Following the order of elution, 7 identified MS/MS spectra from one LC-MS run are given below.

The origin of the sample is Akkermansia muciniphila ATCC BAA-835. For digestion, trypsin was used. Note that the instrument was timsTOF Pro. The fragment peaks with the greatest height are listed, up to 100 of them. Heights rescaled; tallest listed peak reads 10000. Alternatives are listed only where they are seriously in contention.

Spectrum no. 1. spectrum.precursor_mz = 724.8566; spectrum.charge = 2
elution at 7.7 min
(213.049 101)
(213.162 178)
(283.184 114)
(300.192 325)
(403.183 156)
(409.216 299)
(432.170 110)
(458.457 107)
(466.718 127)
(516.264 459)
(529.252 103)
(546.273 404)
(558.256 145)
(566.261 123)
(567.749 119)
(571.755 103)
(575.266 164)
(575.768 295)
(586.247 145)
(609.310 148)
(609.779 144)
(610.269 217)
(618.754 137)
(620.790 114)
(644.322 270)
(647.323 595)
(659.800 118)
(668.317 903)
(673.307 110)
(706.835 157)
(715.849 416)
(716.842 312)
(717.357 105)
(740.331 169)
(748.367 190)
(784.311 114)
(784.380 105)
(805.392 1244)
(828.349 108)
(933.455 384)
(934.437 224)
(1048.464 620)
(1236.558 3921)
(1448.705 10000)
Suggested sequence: IVSTDQGTTHYAR (confident, 99%)
Intensity explained: 88%
Fragment annotation: 213.16 is b2, 300.19 is b3, 403.18 is internal VSTD, 409.22 is y3, 432.17 is internal STDQ, 516.26 is b5, 529.25 is y4-NH3, 546.27 is y4, 566.26 is y10-H2O 2+, 575.27 is y10 2+, 609.78 is y11-H2O 2+, 610.27 is y11-NH3 2+, 644.32 is b6, 647.32 is y5, 659.80 is y12-NH3 2+, 668.32 is y12 2+, 715.85 is parent-H2O 2+, 748.37 is y6, 784.38 is b8-H2O, 805.39 is y7, 933.46 is y8, 1048.46 is y9, 1236.56 is y11, 1448.71 is parent

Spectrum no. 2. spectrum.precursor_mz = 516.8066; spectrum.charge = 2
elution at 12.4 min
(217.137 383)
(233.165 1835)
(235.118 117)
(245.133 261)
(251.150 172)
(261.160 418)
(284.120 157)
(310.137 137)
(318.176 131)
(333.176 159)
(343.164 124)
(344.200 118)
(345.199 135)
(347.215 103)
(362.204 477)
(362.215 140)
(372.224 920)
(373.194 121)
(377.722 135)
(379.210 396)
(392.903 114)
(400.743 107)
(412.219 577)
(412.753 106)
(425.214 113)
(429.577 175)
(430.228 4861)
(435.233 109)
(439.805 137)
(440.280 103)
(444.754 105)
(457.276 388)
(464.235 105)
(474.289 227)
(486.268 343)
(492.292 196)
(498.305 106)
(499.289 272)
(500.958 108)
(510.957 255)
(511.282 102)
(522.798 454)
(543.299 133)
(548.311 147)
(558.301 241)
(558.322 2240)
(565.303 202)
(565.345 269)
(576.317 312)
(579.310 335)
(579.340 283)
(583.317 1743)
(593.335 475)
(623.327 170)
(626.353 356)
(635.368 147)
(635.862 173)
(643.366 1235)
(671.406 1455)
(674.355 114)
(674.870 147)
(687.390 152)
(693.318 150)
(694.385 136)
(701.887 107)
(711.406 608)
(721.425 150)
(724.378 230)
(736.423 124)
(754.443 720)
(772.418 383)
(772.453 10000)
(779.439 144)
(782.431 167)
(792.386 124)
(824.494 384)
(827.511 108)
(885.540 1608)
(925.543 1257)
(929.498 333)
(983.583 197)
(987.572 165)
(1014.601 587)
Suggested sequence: FITLKPGEK (confident, 99%)
Intensity explained: 57%
Fragment annotation: 233.17 is a2, 261.16 is b2, 333.18 is y3, 344.20 is b3-H2O, 362.20 is b3, 377.72 is y7-H2O 2+, 412.22 is y4-H2O, 430.23 is y4, 457.28 is b4-H2O, 558.32 is y5, 671.41 is y6, 754.44 is y7-H2O, 772.45 is y7, 885.54 is y8

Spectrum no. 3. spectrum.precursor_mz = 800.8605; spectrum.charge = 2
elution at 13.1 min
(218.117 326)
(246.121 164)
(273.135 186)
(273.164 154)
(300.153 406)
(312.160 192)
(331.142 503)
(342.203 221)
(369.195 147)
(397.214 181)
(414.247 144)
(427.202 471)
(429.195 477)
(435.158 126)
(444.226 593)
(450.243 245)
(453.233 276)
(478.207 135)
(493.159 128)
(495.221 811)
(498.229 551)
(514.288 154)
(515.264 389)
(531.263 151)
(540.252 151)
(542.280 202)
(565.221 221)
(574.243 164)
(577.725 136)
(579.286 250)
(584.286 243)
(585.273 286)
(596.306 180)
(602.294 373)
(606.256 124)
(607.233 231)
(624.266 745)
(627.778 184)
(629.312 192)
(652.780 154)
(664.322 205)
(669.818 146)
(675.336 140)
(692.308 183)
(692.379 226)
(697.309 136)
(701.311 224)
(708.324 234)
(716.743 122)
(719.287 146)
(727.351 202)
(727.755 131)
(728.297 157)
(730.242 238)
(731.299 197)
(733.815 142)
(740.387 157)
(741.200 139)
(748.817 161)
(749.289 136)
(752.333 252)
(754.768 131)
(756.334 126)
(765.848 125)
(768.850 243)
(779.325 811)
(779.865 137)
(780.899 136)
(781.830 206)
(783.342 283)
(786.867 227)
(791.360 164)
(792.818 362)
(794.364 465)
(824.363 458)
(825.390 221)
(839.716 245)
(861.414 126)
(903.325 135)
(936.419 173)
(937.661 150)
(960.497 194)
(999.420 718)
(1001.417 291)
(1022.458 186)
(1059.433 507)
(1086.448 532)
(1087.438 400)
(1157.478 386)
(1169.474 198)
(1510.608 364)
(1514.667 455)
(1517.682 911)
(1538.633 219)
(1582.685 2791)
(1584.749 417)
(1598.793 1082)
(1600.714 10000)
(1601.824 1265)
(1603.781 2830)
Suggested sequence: QAMLASGM(+15.99)SEEQFR (probable, 90%)
Intensity explained: 14%
Fragment annotation: 331.14 is b3, 427.20 is b4-NH3, 444.23 is b4, 450.24 is y3, 498.23 is b5-NH3, 515.26 is b5, 579.29 is y4, 584.29 is b6-H2O, 585.27 is b6-NH3, 602.29 is b6, 692.31 is y12-H2O 2+, 701.31 is y12 2+, 708.32 is y5, 999.42 is y8, 1086.45 is y9, 1157.48 is y10
Another precursor seems to contribute: ADLLESM(+15.99)TVESM(+15.99)NK (2+, m/z 800.36): 300.15 is b3, 495.22 is y4, 542.28 is b5, 624.27 is y5, 629.31 is b6

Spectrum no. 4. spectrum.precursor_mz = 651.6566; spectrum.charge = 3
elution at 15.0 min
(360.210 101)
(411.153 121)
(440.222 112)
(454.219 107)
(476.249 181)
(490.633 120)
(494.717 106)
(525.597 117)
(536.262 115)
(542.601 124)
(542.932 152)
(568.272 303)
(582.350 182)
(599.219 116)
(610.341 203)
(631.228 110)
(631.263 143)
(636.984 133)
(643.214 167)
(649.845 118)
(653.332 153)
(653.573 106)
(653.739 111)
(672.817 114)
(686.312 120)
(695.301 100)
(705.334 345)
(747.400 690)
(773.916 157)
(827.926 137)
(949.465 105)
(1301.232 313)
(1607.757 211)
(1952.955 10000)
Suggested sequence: RGLPWHC(+57.02)VELTEEQAK (probable, 90%)
Intensity explained: 78%
Fragment annotation: 454.22 is b7 2+, 568.27 is b9 2+, 582.35 is a5, 610.34 is b5, 705.33 is y6, 747.40 is b6, 1607.76 is b13, 1952.96 is parent

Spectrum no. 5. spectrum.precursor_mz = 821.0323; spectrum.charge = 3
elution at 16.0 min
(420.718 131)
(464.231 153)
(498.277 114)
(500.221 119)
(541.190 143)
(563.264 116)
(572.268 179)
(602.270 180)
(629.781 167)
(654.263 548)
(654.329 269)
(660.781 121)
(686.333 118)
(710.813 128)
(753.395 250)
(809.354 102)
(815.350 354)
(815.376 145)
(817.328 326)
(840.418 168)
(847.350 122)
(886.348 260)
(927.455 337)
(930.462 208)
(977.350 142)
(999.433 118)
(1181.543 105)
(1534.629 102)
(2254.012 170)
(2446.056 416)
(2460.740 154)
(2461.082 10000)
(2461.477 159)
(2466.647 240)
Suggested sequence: AHDGC(+57.02)LYC(+57.02)LLDTDSSVNQHQK (confident, 99%)
Intensity explained: 84%
Fragment annotation: 420.72 is y7 2+, 464.23 is y8 2+, 541.19 is b5, 563.26 is y10-H2O 2+, 572.27 is y10 2+, 602.27 is b10 2+, 629.78 is y11 2+, 654.26 is b6, 654.33 is y5, 686.33 is y12 2+, 753.40 is y6, 815.35 is parent-NH3 3+, 817.33 is b7, 840.42 is y7, 927.46 is y8, 977.35 is b8, 1534.63 is b13, 2461.08 is parent

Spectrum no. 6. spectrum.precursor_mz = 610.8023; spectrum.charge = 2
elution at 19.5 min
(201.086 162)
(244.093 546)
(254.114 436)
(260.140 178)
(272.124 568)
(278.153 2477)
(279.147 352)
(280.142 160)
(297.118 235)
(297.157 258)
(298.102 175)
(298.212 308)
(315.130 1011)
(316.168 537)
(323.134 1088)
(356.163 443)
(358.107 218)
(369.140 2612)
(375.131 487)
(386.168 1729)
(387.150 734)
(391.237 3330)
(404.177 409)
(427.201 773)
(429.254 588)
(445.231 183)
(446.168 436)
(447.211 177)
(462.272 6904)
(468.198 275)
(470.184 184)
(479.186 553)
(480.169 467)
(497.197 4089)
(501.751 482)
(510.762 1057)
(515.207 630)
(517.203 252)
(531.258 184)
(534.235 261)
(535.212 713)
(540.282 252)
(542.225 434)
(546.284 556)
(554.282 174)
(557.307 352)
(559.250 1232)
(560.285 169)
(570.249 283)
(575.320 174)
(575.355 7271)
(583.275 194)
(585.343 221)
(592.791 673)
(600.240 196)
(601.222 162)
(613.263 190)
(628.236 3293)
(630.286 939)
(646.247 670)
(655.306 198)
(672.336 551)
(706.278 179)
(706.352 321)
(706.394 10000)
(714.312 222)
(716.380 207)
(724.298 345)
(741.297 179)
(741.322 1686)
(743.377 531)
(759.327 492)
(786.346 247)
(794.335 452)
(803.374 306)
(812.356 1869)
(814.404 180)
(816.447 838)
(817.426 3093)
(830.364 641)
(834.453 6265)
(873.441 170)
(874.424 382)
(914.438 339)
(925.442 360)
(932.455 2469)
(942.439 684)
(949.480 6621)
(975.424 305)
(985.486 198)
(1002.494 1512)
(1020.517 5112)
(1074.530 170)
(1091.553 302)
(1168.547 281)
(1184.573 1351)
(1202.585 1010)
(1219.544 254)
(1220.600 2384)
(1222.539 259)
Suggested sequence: EAADQMLALMK (confident, 99%)
Intensity explained: 79%
Fragment annotation: 201.09 is b2, 244.09 is internal DQ, 254.11 is b3-H2O, 260.14 is y2-H2O, 272.12 is b3, 278.15 is y2, 298.21 is internal LAL, 315.13 is internal ADQ, 316.17 is internal MLA, 369.14 is b4-H2O, 375.13 is internal DQM, 386.17 is internal AADQ, 387.15 is b4, 391.24 is y3, 429.25 is internal MLAL, 446.17 is internal ADQM, 462.27 is y4, 497.20 is b5-H2O, 501.75 is y9-H2O 2+, 510.76 is y9 2+, 515.21 is b5, 546.28 is y10 2+, 575.36 is y5, 628.24 is b6-H2O, 646.25 is b6, 706.39 is y6, 741.32 is b7-H2O, 759.33 is b7, 812.36 is b8-H2O, 817.43 is y7-NH3, 830.36 is b8, 834.45 is y7, 925.44 is b9-H2O, 932.46 is y8-NH3, 949.48 is y8, 1002.49 is y9-H2O, 1020.52 is y9, 1074.53 is y10-NH3, 1091.55 is y10, 1220.60 is parent

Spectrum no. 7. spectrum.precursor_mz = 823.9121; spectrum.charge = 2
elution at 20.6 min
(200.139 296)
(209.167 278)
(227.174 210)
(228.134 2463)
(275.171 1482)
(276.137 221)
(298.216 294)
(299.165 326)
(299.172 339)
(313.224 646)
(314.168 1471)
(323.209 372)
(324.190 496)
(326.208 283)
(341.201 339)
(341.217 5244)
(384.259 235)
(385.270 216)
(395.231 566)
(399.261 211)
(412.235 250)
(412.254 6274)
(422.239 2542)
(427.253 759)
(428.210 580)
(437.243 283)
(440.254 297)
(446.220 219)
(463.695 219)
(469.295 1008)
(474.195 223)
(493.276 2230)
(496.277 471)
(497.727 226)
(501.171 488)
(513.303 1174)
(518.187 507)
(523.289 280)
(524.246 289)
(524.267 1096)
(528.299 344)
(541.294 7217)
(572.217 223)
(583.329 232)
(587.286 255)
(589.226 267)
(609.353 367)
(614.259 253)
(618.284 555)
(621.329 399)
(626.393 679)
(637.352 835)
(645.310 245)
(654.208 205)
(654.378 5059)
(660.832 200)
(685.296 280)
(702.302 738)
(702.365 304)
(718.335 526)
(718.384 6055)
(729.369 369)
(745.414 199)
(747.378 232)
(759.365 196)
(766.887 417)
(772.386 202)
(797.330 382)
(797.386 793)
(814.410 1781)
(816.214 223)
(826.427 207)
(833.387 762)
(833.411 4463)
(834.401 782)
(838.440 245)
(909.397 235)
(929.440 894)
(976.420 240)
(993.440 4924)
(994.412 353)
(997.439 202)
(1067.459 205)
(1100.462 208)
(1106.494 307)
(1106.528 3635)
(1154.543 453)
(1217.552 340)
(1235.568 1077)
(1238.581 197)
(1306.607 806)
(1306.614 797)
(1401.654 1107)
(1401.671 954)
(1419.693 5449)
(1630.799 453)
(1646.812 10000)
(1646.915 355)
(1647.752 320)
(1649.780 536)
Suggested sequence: NLLAEIC(+57.02)DPQAFQK (confident, 99%)
Intensity explained: 80%
Fragment annotation: 200.14 is a2, 227.17 is internal LL, 228.13 is b2, 275.17 is y2, 313.22 is a3, 314.17 is internal LAE, 323.21 is b3-H2O, 324.19 is b3-NH3, 341.22 is b3, 384.26 is a4, 395.23 is b4-NH3, 412.25 is b4, 422.24 is y3, 427.25 is internal LLAE, 493.28 is y4, 501.17 is internal C(+57.02)DPQ, 513.30 is a5, 518.19 is internal EIC(+57.02)D, 523.29 is b5-H2O, 524.27 is b5-NH3, 541.29 is b5, 618.28 is y10 2+, 621.33 is y5, 637.35 is b6-NH3, 654.38 is b6, 718.38 is y6, 766.89 is y13 2+, 797.39 is b7-NH3, 814.41 is b7, 833.41 is y7, 929.44 is b8, 976.42 is y8-NH3, 993.44 is y8, 1106.53 is y9, 1154.54 is b10, 1217.55 is y10-H2O, 1235.57 is y10, 1306.61 is y11, 1401.67 is y12-H2O, 1419.69 is y12, 1646.81 is parent